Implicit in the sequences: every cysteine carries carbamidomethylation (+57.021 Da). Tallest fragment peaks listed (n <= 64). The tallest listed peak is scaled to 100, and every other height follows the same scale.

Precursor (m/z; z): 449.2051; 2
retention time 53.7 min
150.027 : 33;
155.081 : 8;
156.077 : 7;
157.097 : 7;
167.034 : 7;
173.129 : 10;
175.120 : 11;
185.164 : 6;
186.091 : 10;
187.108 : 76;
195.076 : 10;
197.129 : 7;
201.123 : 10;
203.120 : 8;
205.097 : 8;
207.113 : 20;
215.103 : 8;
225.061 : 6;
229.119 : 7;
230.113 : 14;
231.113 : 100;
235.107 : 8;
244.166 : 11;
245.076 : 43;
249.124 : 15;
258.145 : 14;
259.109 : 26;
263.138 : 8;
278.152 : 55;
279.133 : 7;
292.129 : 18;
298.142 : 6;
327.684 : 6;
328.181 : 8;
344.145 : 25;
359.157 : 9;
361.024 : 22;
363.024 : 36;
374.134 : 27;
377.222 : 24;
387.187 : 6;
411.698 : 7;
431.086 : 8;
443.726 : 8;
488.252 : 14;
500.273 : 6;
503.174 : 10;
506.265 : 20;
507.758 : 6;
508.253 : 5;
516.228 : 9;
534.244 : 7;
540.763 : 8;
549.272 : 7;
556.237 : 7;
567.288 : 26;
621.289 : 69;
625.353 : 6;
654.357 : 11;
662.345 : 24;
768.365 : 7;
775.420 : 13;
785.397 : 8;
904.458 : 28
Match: EFDEVMK
Probability correct: 99%
Modifications: none; Monoisotopic mass: 896.3950 Da; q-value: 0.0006; Taxon: Aquifex aeolicus
Fragment ions: 621.29 y5, 278.15 y2, 374.13 b3-H2O, 259.11 b2-H2O, 344.15 DEV internal, 377.22 y3, 506.27 y4, 249.12 a2, 488.25 y4-H2O, 503.17 b4-H2O, 768.37 y6

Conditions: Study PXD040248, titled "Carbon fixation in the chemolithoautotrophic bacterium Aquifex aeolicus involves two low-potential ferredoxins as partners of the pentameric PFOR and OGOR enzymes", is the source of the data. Sampled organism(s): Aquifex aeolicus. The sample: strain: VF5; material: cells; medium: SME mineral medium with thiosulfate under H2/CO2; time: late exponential phase; extract: total protein extract (5% SDS), S-Trap digestion. Enzyme: trypsin. Spectra were acquired by HCD fragmentation; the instrument was Q Exactive.